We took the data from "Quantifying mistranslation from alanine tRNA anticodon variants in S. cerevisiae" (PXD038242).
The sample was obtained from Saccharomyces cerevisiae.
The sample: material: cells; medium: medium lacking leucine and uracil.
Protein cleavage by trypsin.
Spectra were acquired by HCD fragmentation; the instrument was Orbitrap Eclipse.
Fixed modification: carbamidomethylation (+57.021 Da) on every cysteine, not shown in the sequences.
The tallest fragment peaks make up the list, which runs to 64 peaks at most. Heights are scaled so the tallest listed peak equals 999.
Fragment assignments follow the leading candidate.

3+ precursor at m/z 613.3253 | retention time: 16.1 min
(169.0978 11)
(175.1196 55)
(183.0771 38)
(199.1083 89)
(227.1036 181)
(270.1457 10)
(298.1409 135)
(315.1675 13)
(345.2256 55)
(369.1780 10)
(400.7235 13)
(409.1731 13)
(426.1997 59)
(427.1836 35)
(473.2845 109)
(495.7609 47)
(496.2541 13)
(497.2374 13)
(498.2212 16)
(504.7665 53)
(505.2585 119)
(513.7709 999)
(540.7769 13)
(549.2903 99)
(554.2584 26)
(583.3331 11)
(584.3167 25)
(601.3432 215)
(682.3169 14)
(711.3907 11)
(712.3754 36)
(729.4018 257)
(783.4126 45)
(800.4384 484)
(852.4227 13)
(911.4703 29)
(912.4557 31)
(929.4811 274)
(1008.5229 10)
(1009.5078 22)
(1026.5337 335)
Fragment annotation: no ion series assigned
Proposed peptide: no peptide assigned
Observed mass: 1836.954 Da